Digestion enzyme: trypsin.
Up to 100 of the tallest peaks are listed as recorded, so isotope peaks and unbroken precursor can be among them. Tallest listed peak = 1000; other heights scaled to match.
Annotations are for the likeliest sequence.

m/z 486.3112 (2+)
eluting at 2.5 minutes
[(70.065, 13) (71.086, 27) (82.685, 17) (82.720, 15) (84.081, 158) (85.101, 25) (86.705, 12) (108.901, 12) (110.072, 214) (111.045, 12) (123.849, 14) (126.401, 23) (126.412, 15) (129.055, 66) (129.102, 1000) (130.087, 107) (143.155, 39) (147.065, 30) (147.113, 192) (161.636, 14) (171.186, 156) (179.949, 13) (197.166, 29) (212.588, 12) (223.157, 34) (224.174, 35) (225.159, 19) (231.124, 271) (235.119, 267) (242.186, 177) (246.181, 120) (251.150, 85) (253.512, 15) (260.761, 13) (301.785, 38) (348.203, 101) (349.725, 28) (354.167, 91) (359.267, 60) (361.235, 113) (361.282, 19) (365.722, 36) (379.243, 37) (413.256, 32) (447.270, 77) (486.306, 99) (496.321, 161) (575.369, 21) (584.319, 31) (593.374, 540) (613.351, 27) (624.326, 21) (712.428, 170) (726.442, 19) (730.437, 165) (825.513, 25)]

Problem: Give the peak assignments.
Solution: 147.11 [y1 +K]; 246.18 [y2 +V]; 359.27 [y3 +I]; 496.32 [y4 +H]; 593.37 [y5 +P]; 730.44 [y6 +H]; 365.72 [y6^2]; 242.19 [b2 +LK]; 379.24 [b3 +H]; 613.35 [b5 +PH]; 726.44 [b6 +I]; 825.51 [b7 +V]; 413.26 [b7^2]; 129.10 [y1-18]; 130.09 [y1-17]; 224.17 [b2-18]; 225.16 [b2-17]; 361.24 [b3-18]; 223.16 [int(HI-28)]; 235.12 [int(HP)]; 251.15 [int(HI)]; 348.20 [int(PHI)]; 447.27 [int(PHIV)]; 70.07 [P immonium]; 84.08 [K-17 immonium]; 110.07 [H immonium]

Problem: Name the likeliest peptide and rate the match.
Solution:
1) LKHPHIVK | 99%

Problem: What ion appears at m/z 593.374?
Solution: Ion: y5. m/z: 593.374. Corresponds to the last 5 residues (PHIVK), charge 1+.

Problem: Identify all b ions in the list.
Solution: b2, b3, b5, b6 and b7.

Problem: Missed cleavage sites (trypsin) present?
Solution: The count is 1, after K2.

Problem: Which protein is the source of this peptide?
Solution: calcium/calmodulin-dependent protein kinase (SMACR_04619, A0A8S9A796), residues 74 to 81.